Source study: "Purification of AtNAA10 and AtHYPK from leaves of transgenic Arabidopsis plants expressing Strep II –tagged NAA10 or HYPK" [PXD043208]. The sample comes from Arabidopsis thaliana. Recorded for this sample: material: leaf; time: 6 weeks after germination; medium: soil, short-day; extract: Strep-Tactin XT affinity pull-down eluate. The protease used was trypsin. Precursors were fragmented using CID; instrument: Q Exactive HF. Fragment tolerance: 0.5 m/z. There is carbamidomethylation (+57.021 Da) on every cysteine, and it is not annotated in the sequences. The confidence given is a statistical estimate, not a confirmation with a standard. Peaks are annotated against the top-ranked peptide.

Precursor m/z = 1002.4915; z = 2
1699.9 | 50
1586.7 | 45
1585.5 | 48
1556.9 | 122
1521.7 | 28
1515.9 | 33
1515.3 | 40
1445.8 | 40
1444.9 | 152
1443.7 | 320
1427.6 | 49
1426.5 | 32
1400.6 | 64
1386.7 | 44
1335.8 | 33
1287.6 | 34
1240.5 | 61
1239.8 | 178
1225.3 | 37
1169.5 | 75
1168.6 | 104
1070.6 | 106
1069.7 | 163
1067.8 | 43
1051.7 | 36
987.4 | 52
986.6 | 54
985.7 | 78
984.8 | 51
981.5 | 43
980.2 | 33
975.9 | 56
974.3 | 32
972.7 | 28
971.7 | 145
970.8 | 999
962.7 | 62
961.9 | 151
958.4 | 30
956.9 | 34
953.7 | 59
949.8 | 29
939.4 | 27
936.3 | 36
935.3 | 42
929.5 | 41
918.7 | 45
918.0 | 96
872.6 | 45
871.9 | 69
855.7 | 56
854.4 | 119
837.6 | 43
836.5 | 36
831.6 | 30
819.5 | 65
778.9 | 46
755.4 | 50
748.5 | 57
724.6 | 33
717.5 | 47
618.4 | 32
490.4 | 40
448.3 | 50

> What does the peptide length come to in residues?
A total of 18 residues.

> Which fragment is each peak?
490.4 y5, 717.5 y7 +LN, 854.4 y8 +H, 1069.7 y10 +SQ, 1168.6 y11 +V, 1239.8 y12 +A, 1386.7 y13 +F, 1443.7 y14 +G, 1556.9 y15 +I, 778.9 y15^2+, 871.9 y16^2+ +W, 448.3 b3 +M[+15.9949]NW, 618.4 b5 +IG, 935.3 b8 +FAV, 1287.6 b11 +SQH, 1400.6 b12 +L, 1699.9 b15 +NAN, 819.5 b7-17, 1070.6 y10 isotope, 1169.5 y11 isotope

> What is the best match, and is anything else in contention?
1. M[+15.9949]NWIGFAVSQHLNANASK 0.99